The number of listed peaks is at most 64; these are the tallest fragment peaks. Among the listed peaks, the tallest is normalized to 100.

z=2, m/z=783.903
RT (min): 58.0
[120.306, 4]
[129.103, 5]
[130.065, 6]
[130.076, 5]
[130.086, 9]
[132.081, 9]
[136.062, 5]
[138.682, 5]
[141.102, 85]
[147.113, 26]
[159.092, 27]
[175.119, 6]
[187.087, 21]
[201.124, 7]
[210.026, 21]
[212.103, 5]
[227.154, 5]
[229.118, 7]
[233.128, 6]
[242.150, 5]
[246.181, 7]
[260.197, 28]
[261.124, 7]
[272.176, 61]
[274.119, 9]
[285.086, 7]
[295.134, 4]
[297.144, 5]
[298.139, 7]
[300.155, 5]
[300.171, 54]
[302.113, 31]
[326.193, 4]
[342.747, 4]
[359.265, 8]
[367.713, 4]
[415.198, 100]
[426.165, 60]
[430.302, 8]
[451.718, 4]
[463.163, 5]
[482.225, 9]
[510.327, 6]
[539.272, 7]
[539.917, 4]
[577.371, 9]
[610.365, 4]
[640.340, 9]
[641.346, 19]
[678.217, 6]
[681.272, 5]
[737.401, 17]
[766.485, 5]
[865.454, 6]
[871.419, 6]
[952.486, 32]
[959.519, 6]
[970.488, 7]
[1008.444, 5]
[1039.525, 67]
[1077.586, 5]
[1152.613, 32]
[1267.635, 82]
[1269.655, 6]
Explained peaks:
| m/z | ion |
|---|---|
| 147.113 | y1 |
| 260.197 | y2 |
| 359.265 | y3 |
| 430.302 | y4 |
| 577.371 | y5 |
| 737.401 | y6 |
| 865.454 | y7 |
| 952.486 | y8 |
| 1039.525 | y9 |
| 1152.613 | y10 |
| 1267.635 | y11 |
| 300.171 | b2 |
| 415.198 | b3 |
| 129.103 | y1-H2O |
| 130.086 | y1-NH3 |
| 272.176 | a2 |
| 201.124 | internal LS |
| 229.118 | internal DL |
| 274.119 | internal WD-CO |
| 302.113 | internal WD |
| 463.163 | internal SSQC(cam) |
| 159.092 | immonium W |
Candidates: {"LWDLSSQC(cam)FAVLK": "99%"}
Mods: carbamidomethylation on C8; Theoretical neutral mass: 1565.7912 Da; Bonds covered: 11 of 12; From protein: Uncharacterized WD repeat-containing protein sll0163 (sll0163, Q55563)

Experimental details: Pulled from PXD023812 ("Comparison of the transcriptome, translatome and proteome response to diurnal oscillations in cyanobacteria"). Sample origin: Synechocystis sp. PCC 6803 substr. GT-I. Recorded for this sample: strain: PCC 6803 substrain GT-I; material: cells; medium: BG-11; setting: turbidostat photobioreactor, artificial day-night light regime, 7% CO2. For digestion, trypsin was used. Instrument: Q Exactive HF; fragmentation: HCD.